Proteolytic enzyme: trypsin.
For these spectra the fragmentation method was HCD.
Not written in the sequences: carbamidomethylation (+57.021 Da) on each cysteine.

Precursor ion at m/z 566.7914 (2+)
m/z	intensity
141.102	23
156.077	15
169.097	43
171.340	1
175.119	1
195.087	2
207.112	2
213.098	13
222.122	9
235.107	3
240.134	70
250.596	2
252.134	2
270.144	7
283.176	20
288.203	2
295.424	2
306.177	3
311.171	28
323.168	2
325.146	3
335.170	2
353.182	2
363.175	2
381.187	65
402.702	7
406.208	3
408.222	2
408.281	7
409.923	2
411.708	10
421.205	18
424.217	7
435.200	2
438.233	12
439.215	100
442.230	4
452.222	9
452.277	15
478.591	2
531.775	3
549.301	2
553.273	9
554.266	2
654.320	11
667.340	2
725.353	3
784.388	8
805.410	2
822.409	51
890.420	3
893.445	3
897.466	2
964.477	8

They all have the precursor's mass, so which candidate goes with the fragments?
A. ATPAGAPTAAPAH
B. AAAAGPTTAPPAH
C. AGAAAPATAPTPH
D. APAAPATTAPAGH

D. The b and y ions that match come to 3 for A, 1 for B, 1 for C and 15 for D.

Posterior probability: 0.99
Matched peaks: 156.077 = y1+, 213.098 = y2+, 381.187 = y4+, 452.222 = y5+, 553.273 = y6+, 654.320 = y7+, 725.353 = y8+, 822.409 = y9+, 411.708 = y9++, 893.445 = y10+, 964.477 = y11+, 169.097 = b2+, 240.134 = b3+, 311.171 = b4+, 408.222 = b5+, 195.087 = y2-H2O+, 363.175 = y4-H2O+, 402.702 = y9-H2O++, 222.122 = b3-H2O+, 141.102 = a2+, 283.176 = a4+, 252.134 = int. PAT-H2O, 270.144 = int. PAT, 442.230 = int. PATTA